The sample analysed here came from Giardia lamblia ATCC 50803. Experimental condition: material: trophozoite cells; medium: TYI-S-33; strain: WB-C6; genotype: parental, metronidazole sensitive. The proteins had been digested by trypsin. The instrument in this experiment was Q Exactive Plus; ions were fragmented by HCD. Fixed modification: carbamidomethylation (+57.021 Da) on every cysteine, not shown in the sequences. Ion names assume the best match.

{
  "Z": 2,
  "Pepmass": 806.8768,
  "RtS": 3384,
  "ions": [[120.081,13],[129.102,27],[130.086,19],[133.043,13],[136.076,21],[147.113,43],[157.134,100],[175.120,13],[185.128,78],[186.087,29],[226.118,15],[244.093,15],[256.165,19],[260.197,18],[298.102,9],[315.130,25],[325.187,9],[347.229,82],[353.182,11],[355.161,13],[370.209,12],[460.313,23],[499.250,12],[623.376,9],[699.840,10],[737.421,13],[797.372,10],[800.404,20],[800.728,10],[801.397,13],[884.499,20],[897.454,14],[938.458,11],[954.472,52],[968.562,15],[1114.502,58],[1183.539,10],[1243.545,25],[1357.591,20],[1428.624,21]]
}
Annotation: 147.113 -> y1 +K | 260.197 -> y2 +I | 347.229 -> y3 +S | 460.313 -> y4 +I | 623.376 -> y5 +Y | 737.421 -> y6 +N | 897.454 -> y7 +C | 954.472 -> y8 +G | 1114.502 -> y9 +C | 1243.545 -> y10 +E | 1357.591 -> y11 +N | 1428.624 -> y12 +A | 185.128 -> b2 +AI | 256.165 -> b3 +A | 370.209 -> b4 +N | 499.250 -> b5 +E | 129.102 -> y1-18 | 130.086 -> y1-17 | 353.182 -> b4-17 | 157.134 -> a2 | 186.087 -> internal AN | 244.093 -> internal NE | 315.130 -> internal ANE | 133.043 -> imm. C(cam) | 136.076 -> imm. Y
Match: AIANECGCNYISIK - confident
Molecular formula: C67H109N19O23S2
Error: +0.3 ppm
Explained intensity: 80%
Bond coverage: 12 of 13
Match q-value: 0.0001
Source protein: AAA family ATPase (GL50803_0016867, A8BUY7)
Location: 559-572
Organism: Giardia intestinalis
Observed mass: 1611.739 Da